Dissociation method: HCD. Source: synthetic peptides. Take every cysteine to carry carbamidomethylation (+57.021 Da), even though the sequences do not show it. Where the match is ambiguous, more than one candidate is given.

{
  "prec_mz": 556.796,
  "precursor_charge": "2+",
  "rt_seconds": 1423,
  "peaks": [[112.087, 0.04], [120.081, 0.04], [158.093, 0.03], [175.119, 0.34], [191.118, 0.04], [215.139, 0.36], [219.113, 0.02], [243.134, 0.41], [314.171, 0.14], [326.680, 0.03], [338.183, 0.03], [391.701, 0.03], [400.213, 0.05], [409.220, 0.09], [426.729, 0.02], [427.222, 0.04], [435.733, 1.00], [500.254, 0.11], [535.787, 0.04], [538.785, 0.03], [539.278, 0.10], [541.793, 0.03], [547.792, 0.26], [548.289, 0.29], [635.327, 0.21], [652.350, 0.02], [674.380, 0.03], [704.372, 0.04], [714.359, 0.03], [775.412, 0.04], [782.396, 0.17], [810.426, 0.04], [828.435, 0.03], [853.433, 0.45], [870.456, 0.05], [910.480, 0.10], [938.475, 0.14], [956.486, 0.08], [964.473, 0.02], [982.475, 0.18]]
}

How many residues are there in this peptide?
9 amino acid residues.

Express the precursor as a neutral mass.
By the relation M = (m/z − 1.00728) × 2, M is 1111.577 Da.

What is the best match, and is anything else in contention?
LEAFSRAYR
Reliability: very high, 99%
Lower-ranked matches: none

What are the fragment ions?
y1 +R: 175.119
y2 +Y: 338.183
y3 +A: 409.220
y5 +SR: 652.350
y5 2+: 326.680
y6 2+ +F: 400.213
y7 +A: 870.456
y7 2+: 435.733
y8 2+ +E: 500.254
b2 +LE: 243.134
b3 +A: 314.171
b6 +FSR: 704.372
b7 +A: 775.412
b8 +Y: 938.475
y1-NH3: 158.093
y5-NH3: 635.327
y6-NH3: 782.396
y6-NH3 2+: 391.701
y7-NH3: 853.433
y7-H2O 2+: 426.729
y7-NH3 2+: 427.222
y8-NH3: 982.475
a2: 215.139
a8: 910.480
precursor-H2O 2+: 547.792
internal AF-CO: 191.118
internal AF: 219.113
imm. R-NH3: 112.087
imm. F: 120.081
precursor-H2O 2+ M+1: 548.289

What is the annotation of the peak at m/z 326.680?
Ion: y5 2+. m/z: 326.680. Corresponds to the last 5 residues (SRAYR), charge 2+.

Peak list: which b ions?
b2, b3, b6, b7 and b8.

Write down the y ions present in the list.
y1, y2, y3, y5, y6, y7 and y8.

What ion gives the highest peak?
m/z 435.733 is assigned as y7 2+, that is, the last 7 residues (AFSRAYR), charge 2+.